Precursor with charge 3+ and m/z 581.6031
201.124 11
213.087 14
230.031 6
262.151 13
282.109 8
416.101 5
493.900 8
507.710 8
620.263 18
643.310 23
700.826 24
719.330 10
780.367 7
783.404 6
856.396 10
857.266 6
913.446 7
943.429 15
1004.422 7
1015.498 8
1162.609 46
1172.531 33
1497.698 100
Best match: TGSPDITQSHVDNESR, near certain, 99%
Mods: none
Molecular formula: C69H111N23O30
Mass error: +0.4 ppm
Bonds covered: 9 of 15
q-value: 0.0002
Protein: Double-strand break repair protein MRE11 (MRE11, P32829)
Protein positions: 558-573
Residues the ladder does not order: T1-S3, T7-Q8, D12-E14, S15-R16
Fragment assignments: 213.087 is internal-PD, 262.151 is y2, 620.263 is y5, 643.310 is y11^2, 700.826 is y12^2, 719.330 is y6, 856.396 is y7, 943.429 is y8, 1172.531 is y10, 1497.698 is y13

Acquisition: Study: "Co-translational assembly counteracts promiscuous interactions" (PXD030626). Source organism: Saccharomyces cerevisiae. Recorded for this sample: material: affinity pull-down eluate. The protease here was trypsin. Data acquired on Orbitrap Fusion Lumos. Fragment peaks have been charge-reduced to 1+ wherever their charge could be determined.